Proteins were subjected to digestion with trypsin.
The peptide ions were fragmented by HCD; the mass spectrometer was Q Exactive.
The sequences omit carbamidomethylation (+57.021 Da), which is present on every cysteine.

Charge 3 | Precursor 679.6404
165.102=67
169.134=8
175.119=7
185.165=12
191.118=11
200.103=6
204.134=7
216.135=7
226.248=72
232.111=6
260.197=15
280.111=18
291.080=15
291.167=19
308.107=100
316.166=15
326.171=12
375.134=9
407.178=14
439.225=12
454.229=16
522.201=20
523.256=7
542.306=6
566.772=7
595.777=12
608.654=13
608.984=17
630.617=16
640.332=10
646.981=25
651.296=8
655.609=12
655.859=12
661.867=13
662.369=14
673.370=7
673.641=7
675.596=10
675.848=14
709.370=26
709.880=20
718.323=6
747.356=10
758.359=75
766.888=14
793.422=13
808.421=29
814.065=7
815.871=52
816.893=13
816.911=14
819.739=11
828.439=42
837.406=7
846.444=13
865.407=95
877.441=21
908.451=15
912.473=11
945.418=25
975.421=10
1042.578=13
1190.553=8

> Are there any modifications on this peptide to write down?
Yes, the following: phosphorylation on S10.

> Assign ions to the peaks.
| m/z | ion |
|---|---|
| 204.13 | y2 |
| 291.17 | y3 |
| 454.23 | y4 |
| 640.33 | y6 |
| 808.42 | y8 |
| 975.42 | y9 |
| 1190.55 | y11 |
| 595.78 | y11^2 |
| 758.36 | y14^2 |
| 815.87 | y15^2 |
| 865.41 | y16^2 |
| 945.42 | y17^2 |
| 630.62 | y17^3 |
| 308.11 | b2 |
| 407.18 | b3 |
| 522.20 | b4 |
| 718.32 | b6 |
| 877.44 | y9-H3PO4 |
| 439.23 | y9-H3PO4^2 |
| 651.30 | y12-H2O^2 |
| 709.37 | y14-H3PO4^2 |
| 766.89 | y15-H3PO4^2 |
| 280.11 | a2 |
| 646.98 | p-H3PO4^3 |
| 673.64 | p-H2O^3 |
| 216.14 | int(SK) |
| 326.17 | int(PVE) |
| 375.13 | int(CVD) |

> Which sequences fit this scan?
FCVDPVESKS[+79.9663]PASVYSGK
Match confidence: 0.99